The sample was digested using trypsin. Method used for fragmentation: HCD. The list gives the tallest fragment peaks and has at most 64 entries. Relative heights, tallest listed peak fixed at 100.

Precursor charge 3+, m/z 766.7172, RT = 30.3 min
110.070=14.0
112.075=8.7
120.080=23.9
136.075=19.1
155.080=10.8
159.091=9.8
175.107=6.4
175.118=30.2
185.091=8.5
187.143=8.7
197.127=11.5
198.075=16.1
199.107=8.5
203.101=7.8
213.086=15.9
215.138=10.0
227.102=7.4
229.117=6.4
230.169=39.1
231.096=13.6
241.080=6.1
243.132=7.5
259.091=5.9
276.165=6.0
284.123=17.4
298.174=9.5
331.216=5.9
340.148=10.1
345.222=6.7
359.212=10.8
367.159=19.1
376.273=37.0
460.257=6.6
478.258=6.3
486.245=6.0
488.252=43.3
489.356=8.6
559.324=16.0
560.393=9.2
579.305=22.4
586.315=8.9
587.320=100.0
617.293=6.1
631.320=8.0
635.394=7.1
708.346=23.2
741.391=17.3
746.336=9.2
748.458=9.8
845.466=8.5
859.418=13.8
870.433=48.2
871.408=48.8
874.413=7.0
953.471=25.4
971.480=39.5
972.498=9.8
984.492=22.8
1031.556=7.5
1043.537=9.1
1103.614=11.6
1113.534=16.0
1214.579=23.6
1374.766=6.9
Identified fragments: [(136.075, "Y immonium"), (155.080, "internal PG"), (175.107, "internal TT-CO"), (175.118, "y1"), (185.091, "internal TT-H2O"), (187.143, "internal TI-CO"), (197.127, "internal VP"), (203.101, "internal TT"), (213.086, "internal ET-H2O"), (215.138, "internal TI"), (229.117, "internal EV"), (230.169, "cleaved tag"), (231.096, "internal ET"), (243.132, "internal EI"), (276.165, "y2"), (284.123, "internal PGE"), (331.216, "a1"), (359.212, "b1"), (460.257, "a2"), (478.258, "y4"), (488.252, "b2"), (559.324, "a3"), (579.305, "y5"), (587.320, "b3"), (708.346, "y6"), (741.391, "b5"), (870.433, "b6"), (871.408, "y7"), (953.471, "b7-H2O"), (971.480, "b7"), (984.492, "y8"), (1113.534, "y9"), (1214.579, "y10")]
Likeliest peptide: (tmt)-EEVPGETITEIYETTTTR (0.99)
PTMs: a TMT 6/10/11-plex tag on the N-terminus; Calculated monoisotopic mass: 2297.1477 Da; Intensity explained: 68%; Bond coverage: 15 of 17; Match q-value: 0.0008; Precursor neutral mass: 2297.130 Da; Termini: one end was not made by the enzyme; Residues the ladder does not order: P4-G5